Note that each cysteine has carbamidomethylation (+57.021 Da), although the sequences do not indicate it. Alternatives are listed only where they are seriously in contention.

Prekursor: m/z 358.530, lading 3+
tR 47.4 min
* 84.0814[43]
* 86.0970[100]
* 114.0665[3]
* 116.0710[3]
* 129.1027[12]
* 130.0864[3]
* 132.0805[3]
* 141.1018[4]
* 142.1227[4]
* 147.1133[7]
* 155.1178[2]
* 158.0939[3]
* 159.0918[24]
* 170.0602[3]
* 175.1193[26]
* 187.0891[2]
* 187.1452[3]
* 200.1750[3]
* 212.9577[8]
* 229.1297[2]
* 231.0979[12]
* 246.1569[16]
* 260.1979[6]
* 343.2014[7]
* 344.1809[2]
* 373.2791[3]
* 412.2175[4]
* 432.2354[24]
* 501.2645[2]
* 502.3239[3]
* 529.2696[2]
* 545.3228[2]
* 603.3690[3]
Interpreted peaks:
immonium K-NH3: 84.0814
immonium L/I: 86.0970
y1-NH3: 158.0939
immonium W: 159.0918
y1: 175.1193
a2: 200.1750
y2-NH3: 229.1297
y2: 246.1569
b3: 343.2014
y3: 432.2354
b5: 529.2696
y4: 545.3228
Sequences that fit:
* KVDDALWAR 0.99
Chemical formula: C48H76N14O14 | Calculated mass: 1072.5665 Da | Backbone bonds with an ion: 5 of 8 | Neutral mass: 1072.568 Da | Order not fixed by the main ion series: K1-D3, D4-A5

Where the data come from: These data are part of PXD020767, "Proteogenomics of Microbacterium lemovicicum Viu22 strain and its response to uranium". Sample origin: Microbacterium sp. LEw-1055. Experimental condition: strain: Viu22. The protease here was trypsin. The instrument used was Q Exactive HF.